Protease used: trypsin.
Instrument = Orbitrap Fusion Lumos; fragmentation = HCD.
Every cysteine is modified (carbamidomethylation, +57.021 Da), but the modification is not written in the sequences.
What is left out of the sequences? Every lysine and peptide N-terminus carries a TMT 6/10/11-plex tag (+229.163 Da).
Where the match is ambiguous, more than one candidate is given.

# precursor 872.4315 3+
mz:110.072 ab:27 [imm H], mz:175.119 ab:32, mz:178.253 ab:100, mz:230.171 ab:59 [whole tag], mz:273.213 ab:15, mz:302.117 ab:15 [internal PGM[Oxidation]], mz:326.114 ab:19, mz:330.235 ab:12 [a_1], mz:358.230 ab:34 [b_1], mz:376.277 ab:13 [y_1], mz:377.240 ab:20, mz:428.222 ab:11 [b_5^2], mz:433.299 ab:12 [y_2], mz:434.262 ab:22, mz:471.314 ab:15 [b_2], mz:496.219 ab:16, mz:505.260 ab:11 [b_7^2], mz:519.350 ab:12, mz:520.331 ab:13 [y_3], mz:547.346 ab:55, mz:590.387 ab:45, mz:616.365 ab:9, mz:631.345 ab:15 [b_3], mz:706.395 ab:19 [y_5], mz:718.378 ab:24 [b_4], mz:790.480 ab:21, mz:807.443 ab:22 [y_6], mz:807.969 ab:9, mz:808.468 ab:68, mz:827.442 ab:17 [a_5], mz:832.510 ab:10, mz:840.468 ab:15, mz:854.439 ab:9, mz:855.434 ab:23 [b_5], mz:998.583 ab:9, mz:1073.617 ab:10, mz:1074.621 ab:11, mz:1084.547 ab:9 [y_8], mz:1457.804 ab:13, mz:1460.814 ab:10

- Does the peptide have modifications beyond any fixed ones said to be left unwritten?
  Yes. Present: oxidation on M8.

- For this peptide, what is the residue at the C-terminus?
  K, that is, lysine.

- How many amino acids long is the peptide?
  The peptide is 19 residues long.

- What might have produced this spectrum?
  {"QICSHPGM[Oxidation]FIDNYTGESGK": "99%"}

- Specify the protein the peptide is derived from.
  Non-specific serine/threonine protein kinase (Dhaf_2499, B8FUB3), residues 896 to 914.

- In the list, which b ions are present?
  b1, b2, b3, b4, b5 and b7.